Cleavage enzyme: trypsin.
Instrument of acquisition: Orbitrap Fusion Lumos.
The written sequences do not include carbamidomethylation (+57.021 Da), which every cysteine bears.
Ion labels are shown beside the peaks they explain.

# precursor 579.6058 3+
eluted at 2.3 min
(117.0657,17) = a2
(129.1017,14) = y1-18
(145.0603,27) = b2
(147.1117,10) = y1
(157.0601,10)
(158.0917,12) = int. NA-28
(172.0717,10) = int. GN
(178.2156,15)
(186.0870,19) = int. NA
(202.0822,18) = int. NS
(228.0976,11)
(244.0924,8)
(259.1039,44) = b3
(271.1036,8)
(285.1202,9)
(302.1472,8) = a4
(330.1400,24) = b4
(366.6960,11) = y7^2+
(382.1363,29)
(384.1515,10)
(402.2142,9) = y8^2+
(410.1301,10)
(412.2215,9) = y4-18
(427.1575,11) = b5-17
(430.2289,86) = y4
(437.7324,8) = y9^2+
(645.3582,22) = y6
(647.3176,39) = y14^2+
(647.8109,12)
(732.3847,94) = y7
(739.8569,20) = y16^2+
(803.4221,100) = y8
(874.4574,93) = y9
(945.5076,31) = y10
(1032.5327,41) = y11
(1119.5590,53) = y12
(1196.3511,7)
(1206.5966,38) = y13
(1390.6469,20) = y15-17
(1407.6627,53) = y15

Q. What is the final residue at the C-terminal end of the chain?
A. Residue: lysine (K).

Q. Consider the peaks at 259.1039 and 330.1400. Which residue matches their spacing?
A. Observed difference: 71.0361. Matching residue: alanine (A). Residue mass: 71.0371.

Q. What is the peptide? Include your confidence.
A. SGNANSSSSAAASSKPGEK, firm

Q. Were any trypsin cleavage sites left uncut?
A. It has none.

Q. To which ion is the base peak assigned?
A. The ion y8 accounts for m/z 803.4221: the last 8 residues (ASSKPGEK), charge 1+.

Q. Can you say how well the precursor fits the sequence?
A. With a calculated m/z of 579.6064, the error comes to -1.0 ppm.